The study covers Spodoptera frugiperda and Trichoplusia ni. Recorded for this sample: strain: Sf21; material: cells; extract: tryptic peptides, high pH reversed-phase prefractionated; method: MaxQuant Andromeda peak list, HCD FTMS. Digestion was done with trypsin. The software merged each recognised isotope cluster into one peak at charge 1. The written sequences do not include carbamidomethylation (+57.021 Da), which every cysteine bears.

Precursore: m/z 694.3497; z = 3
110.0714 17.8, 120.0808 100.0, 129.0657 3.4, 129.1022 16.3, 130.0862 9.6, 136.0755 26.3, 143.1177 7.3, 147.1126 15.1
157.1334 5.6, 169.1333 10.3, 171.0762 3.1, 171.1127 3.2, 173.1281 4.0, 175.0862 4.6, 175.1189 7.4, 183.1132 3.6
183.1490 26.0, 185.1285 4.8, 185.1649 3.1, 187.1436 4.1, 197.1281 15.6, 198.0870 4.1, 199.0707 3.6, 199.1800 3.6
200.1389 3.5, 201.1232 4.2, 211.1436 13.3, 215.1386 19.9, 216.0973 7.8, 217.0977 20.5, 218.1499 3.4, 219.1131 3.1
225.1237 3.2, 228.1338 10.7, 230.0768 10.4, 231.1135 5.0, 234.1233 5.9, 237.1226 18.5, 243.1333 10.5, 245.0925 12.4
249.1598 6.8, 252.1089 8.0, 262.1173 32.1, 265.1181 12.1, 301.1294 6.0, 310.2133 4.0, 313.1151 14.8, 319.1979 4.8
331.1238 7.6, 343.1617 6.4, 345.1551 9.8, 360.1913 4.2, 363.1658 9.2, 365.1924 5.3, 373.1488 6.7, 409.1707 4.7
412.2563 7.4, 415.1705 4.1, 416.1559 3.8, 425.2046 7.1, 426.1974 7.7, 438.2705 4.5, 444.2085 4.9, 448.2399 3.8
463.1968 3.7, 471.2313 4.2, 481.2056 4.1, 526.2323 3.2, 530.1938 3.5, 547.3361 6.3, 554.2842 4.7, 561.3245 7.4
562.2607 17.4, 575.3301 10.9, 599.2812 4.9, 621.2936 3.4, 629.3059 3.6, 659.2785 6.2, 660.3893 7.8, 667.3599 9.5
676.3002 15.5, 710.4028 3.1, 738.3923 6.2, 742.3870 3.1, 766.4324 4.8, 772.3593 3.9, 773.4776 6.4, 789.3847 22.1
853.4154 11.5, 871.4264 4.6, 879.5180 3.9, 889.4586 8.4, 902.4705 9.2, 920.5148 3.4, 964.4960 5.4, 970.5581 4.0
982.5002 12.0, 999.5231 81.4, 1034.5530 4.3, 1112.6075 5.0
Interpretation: FNTYLNDTLPIINHYDK
Estimated confidence: secure
PTMs: none; Molecular formula: C96H141N23O29; Calculated monoisotopic mass: 2080.0266 Da; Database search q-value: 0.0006; Residues whose order the peaks leave open: F1-N2, L5-T8, Y15-D16
Fragment ions: 147.1126 [y1 +K], 425.2046 [y3 +YD], 562.2607 [y4 +H], 676.3002 [y5 +N], 789.3847 [y6 +I], 902.4705 [y7 +I], 999.5231 [y8 +P], 1112.6075 [y9 +L], 262.1173 [b2 +FN], 363.1658 [b3 +T], 526.2323 [b4 +Y], 129.1022 [y1-H2O], 130.0862 [y1-NH3], 659.2785 [y5-NH3], 772.3593 [y6-NH3], 982.5002 [y8-NH3], 245.0925 [b2-NH3], 345.1551 [b3-H2O], 234.1233 [a2], 183.1490 [internal LP-CO], 187.1436 [internal TL-CO], 197.1281 [internal TL-H2O], 198.0870 [internal NT-H2O], 200.1389 [internal LN-CO], 211.1436 [internal LP], 215.1386 [internal TL], 216.0973 [internal NT], 228.1338 [internal LN], 230.0768 [internal ND], 237.1226 [internal TY-CO], 252.1089 [internal NH], 265.1181 [internal TY], 301.1294 [internal HY], 313.1151 [internal NDT-H2O], 331.1238 [internal NDT], 343.1617 [internal LND], 365.1924 [internal INH], 415.1705 [internal NHY], 416.1559 [internal HYD], 438.2705 [internal PIIN], 444.2085 [internal LNDT], 575.3301 [internal PIINH], 738.3923 [internal PIINHY], 110.0714 [imm. H], 120.0808 [imm. F], 136.0755 [imm. Y]